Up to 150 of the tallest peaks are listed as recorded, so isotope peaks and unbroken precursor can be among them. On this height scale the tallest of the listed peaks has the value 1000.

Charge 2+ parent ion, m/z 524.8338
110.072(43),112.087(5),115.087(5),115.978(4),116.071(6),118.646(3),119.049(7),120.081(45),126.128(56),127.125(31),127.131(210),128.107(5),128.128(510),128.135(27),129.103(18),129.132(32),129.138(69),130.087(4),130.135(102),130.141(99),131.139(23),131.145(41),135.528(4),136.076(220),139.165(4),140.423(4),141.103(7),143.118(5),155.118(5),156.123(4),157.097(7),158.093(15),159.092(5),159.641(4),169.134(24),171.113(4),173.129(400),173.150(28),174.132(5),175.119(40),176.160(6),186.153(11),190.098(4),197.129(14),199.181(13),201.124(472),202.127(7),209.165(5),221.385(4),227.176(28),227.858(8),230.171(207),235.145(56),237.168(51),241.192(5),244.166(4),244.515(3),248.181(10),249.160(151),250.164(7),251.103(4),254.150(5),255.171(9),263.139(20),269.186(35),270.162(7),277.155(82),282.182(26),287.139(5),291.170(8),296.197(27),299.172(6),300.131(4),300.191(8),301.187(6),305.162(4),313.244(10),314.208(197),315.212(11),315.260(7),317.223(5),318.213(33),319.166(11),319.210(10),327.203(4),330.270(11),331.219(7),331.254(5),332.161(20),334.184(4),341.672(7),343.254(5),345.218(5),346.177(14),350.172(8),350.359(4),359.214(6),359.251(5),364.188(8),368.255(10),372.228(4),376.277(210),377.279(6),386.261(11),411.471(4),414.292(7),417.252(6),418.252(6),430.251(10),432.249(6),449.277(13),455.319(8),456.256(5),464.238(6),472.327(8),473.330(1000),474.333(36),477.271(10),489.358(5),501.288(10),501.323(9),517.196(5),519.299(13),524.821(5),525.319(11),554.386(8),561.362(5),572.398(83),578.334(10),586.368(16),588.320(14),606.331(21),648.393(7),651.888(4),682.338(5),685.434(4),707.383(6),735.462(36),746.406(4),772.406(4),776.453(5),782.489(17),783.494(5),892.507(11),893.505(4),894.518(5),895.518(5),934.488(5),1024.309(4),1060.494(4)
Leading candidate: SLLYVPK[+229.1629]
Conf.: high
Alternatives: none in contention
Mods: a TMT 6/10/11-plex tag on K7
Chemical formula: C48[13C]4H86N9[15N]O12
Intensity explained: 82%
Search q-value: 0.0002
From protein: Heat shock protein 83 (Gp93, Q9VAY2)
Protein positions: 385-391
Matched peaks: 376.277 (y1 +K[+229.1629]) | 473.330 (y2 +P) | 572.398 (y3 +V) | 735.462 (y4 +Y) | 201.124 (b2 +SL) | 314.208 (b3 +L) | 477.271 (b4 +Y) | 359.251 (y1-NH3) | 455.319 (y2-H2O) | 554.386 (y3-H2O) | 296.197 (b3-H2O) | 173.129 (a2) | 449.277 (a4) | 169.134 (internal VP-CO) | 197.129 (internal VP) | 199.181 (internal LL-CO) | 227.176 (internal LL) | 235.145 (internal YV-CO) | 249.160 (internal LY-CO) | 263.139 (internal YV) | 277.155 (internal LY) | 136.076 (imm. Y) | 230.171 (tag ion) | 126.128 (reporter ion) | 127.125 (reporter ion) | 127.131 (reporter ion) | 128.128 (reporter ion) | 128.135 (reporter ion) | 129.132 (reporter ion) | 129.138 (reporter ion) | 130.135 (reporter ion) | 130.141 (reporter ion) | 131.139 (reporter ion) | 131.145 (reporter ion) | 174.132 (a2 isotope) | 202.127 (b2 isotope) | 250.164 (internal LY-CO isotope) | 315.212 (b3 isotope) | 377.279 (y1 isotope) | 474.333 (y2 isotope)

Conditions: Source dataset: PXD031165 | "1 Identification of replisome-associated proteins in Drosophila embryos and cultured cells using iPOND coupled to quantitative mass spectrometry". organism=Drosophila melanogaster. Sample conditions: extract: iPOND streptavidin pull-down of EdU-labelled nascent chromatin; multiplexed conditions: EdU pulse and thymidine chase replicates. Digested with trypsin. Fragmentation = HCD.